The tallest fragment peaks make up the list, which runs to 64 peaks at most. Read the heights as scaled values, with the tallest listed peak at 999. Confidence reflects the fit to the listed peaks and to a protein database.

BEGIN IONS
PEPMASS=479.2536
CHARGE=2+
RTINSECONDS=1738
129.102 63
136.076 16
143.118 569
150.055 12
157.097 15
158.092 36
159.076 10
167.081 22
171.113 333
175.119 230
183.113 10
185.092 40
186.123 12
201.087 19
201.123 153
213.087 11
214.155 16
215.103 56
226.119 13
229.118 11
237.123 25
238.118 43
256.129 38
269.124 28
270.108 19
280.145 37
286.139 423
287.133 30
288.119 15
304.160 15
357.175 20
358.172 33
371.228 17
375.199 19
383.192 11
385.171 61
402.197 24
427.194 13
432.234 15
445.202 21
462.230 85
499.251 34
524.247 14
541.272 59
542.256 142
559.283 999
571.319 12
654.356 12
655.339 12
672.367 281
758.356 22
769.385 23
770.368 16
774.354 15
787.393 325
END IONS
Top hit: AVDIPSAER (high)
Modifications: none
Molecular formula: C40H68N12O15
Theoretical neutral mass: 956.4927 Da
Precursor error: -0.1 ppm
Stretches of unproven order: A1-V2
Explained peaks: {"a2": 143.118, "int. PS-CO": 157.097, "y1-NH3": 158.092, "int. SA": 159.076, "int. PS-H2O": 167.081, "b2": 171.113, "y1": 175.119, "int. PS": 185.092, "int. AE": 201.087, "int. DI-CO": 201.123, "int. VD": 215.103, "int. DI": 229.118, "int. PSA-H2O": 238.118, "int. PSA": 256.129, "int. SAE-H2O": 270.108, "y5²⁺": 280.145, "b3": 286.139, "y2-NH3": 287.133, "int. SAE": 288.119, "y2": 304.160, "y3-NH3": 358.172, "y3": 375.199, "int. PSAE": 385.171, "y4-NH3": 445.202, "y4": 462.230, "y5-H2O": 541.272, "y5-NH3": 542.256, "y5": 559.283, "y6-NH3": 655.339, "y6": 672.367, "y7-H2O": 769.385, "y7-NH3": 770.368, "y7": 787.393}

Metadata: The peptides result from digestion with trypsin. MS/MS acquired on Orbitrap Fusion.